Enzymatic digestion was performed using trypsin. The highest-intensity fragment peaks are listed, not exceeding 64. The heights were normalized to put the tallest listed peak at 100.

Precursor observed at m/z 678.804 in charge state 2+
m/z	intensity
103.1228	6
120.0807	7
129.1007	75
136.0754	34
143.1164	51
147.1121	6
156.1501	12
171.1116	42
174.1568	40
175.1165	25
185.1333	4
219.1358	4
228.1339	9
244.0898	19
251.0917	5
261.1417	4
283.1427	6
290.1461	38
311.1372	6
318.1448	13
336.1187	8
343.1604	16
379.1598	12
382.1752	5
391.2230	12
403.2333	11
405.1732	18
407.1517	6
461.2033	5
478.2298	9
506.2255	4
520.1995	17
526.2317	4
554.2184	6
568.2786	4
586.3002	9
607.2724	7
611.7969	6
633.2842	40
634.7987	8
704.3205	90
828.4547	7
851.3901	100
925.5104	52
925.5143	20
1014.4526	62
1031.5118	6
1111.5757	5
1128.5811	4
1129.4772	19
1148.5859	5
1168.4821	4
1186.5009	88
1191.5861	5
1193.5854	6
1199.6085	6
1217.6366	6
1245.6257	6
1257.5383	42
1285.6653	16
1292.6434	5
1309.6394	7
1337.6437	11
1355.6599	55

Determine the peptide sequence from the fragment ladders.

Precursor neutral mass is 1355.593 Da (m/z 678.804, charge state 2+).

y series, C-terminal residue first, counted from water plus a proton (19.018):
y1 175.1165: +156.0987 = R
y2 290.1461: +115.0296 = D
y3 405.1732: +115.0271 = D
y4 520.1995: +115.0263 = D
y5 633.2842: +113.0847 = L/I
y6 704.3205: +71.0363 = A
y7 851.3901: +147.0696 = F
y8 1014.4526: +163.0625 = Y
y9 1129.4772: +115.0246 = D
y10 1186.5009: +57.0237 = G
y11 1257.5383: +71.0374 = A
Taking the last y ion from MH+ leaves 99.06 = V

b fragments, read from the N-terminus, starting with one proton (1.007):
b2 171.1116: +170.1043 = tentatively A + V, or G + L/I, order unknown
b3 228.1339: +57.0223 = G
b4 343.1604: +115.0265 = D
b5 506.2255: +163.0651 = Y

The assignment is VAGDYFALDDDR, and calculation gives its mass as 1355.599 Da. Telling L from I takes more than these masses.

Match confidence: confident, 99%
Ions assigned: 175.1165: y1 | 290.1461: y2 | 405.1732: y3 | 520.1995: y4 | 633.2842: y5 | 704.3205: y6 | 851.3901: y7 | 1014.4526: y8 | 1129.4772: y9 | 1186.5009: y10 | 1257.5383: y11 | 171.1116: b2 | 228.1339: b3 | 343.1604: b4 | 506.2255: b5 | 1168.4821: y10-H2O | 143.1164: a2 | 478.2298: a5 | 283.1427: YF-CO internal | 311.1372: YF internal | 336.1187: GDY internal | 382.1752: YFA internal | 120.0807: immonium F | 136.0754: immonium Y